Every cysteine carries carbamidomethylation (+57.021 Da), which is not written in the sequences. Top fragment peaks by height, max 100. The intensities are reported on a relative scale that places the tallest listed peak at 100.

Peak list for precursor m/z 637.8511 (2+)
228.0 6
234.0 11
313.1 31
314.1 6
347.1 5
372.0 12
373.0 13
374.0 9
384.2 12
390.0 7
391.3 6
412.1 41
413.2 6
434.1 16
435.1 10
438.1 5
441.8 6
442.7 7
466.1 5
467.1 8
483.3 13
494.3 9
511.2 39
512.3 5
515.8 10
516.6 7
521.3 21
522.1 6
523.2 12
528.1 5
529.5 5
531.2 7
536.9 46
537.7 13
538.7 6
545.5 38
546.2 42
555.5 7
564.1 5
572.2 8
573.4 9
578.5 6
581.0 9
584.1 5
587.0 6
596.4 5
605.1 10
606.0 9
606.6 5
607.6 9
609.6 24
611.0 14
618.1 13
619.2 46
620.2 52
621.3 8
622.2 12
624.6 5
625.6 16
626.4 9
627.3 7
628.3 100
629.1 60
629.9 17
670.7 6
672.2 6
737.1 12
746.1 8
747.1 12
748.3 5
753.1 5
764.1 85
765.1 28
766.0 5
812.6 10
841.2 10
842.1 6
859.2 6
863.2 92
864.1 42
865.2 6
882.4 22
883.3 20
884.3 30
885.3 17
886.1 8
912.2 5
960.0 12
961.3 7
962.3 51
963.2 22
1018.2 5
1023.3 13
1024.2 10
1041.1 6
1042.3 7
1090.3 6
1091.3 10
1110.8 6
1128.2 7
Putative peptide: LAQVVQDSSLSK
Chance of being right: 99%
Precursor mass error: -0.1 ppm
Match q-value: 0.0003
Organism: Ceratopteris richardii
Precursor neutral mass: 1273.688 Da
Peak annotations:
  234.0 y2
  313.1 b3
  347.1 y3
  384.2 a4
  412.1 b4
  413.2 b4 isotope
  434.1 y4
  511.2 b5
  512.3 b5 isotope
  521.3 y5
  522.1 y5 isotope
  546.2 y10(2+)
  619.2 y6-NH3
  622.2 b6-NH3
  764.1 y7
  765.1 y7 isotope
  841.2 b8
  842.1 b8 isotope
  863.2 y8
  864.1 y8 isotope
  962.3 y9
  963.2 y9 isotope

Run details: The sample is from Ceratopteris richardii. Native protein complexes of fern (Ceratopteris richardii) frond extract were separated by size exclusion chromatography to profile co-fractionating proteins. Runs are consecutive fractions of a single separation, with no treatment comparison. Experimental condition: run type: fraction series; material: frond extract; extract: native extract, size exclusion chromatography. Protease for the digest: trypsin. What were the spectra measured on? Orbitrap Fusion. Low-resolution MS/MS; allow 0.5 m/z on fragment masses.